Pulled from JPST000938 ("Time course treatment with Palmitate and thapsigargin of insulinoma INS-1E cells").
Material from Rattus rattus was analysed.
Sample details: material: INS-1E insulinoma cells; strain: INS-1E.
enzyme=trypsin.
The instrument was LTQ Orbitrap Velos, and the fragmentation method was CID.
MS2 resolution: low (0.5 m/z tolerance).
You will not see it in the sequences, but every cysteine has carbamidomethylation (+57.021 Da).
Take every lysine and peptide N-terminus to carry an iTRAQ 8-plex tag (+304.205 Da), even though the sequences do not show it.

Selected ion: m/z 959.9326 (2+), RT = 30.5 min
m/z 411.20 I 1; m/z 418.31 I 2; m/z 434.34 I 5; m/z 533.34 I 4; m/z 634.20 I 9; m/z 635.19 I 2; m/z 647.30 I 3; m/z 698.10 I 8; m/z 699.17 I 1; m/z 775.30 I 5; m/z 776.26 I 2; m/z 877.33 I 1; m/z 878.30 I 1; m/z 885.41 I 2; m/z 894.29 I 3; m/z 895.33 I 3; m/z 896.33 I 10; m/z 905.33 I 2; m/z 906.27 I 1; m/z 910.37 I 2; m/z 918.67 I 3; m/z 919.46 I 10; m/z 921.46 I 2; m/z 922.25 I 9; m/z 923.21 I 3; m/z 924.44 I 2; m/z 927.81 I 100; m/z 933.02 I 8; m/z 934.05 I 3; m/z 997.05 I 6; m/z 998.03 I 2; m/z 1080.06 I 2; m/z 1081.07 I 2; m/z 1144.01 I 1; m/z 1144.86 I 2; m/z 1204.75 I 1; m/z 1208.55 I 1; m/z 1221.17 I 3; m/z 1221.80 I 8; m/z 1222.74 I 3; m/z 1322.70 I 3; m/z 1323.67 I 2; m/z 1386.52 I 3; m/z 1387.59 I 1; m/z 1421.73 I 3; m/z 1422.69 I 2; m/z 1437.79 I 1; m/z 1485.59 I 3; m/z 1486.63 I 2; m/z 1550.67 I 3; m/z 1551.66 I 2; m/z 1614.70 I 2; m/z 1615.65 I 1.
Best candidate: EVNQFPSDSECM[Oxidation]R, probability 0.99
Modifications: oxidation on M12
Error: +0.1 ppm
Intensity explained: 25%
Backbone bonds with an ion: 6 of 12
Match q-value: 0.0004
Order not shown by the fragments: P6-D8, S9-R13
Labelled peaks:
| m/z | ion |
|---|---|
| 922.25 | b5 |
| 1221.80 | b8 |
| 698.10 | y5 |
| 775.30 | b4 |
| 434.34 | b1 |
| 533.34 | b2 |
| 1222.74 | b8 M+1 |
| 1485.59 | y12 |
| 647.30 | b3 |
| 894.29 | a5 |
| 923.21 | b5 M+1 |
| 1386.52 | y11 |
| 905.33 | b5-17 |
| 1486.63 | y12 M+1 |
| 776.26 | b4 M+1 |
| 906.27 | b5-17 M+1 |
| 699.17 | y5 M+1 |
| 1387.59 | y11 M+1 |